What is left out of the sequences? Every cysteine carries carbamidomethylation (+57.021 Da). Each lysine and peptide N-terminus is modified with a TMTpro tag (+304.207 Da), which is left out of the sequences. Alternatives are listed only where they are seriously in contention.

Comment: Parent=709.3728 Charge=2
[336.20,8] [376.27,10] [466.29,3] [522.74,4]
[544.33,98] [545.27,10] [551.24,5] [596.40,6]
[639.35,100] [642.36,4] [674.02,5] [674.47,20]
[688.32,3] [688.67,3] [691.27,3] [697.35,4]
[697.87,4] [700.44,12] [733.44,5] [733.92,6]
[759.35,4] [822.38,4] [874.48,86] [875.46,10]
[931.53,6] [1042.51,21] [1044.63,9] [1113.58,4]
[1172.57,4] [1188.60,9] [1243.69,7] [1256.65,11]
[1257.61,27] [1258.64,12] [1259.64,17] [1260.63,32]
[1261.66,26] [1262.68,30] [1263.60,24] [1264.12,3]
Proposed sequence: AGYYDGIGAAR, 99%
Elemental formula: C57[13C]7H97N15[15N]2O19; Theoretical neutral mass: 1416.7322 Da; Error: -0.8 ppm; Intensity explained: 44%; Bond coverage: 8 of 10; Neutral mass: 1416.731 Da
Fragment annotation:
- 376.27: b(1)
- 544.33: y(6)
- 545.27: y(6) M+1
- 596.40: b(3)
- 642.36: y(7)-NH3
- 700.44: parent-H2O^2+
- 759.35: b(4)
- 822.38: y(8)
- 874.48: b(5)
- 875.46: b(5) M+1
- 931.53: b(6)
- 1042.51: y(10)
- 1044.63: b(7)
- 1172.57: b(9)
- 1243.69: b(10)

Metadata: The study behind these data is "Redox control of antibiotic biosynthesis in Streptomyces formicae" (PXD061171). Material from Streptomyces formicae was analysed. Sample details: material: whole-cell biomass; medium: SFM agar; time: 5 days growth. The enzyme used for digestion was trypsin. Instrument: Orbitrap Eclipse; fragmentation: CID. Fragment m/z values are accurate only to about 0.5.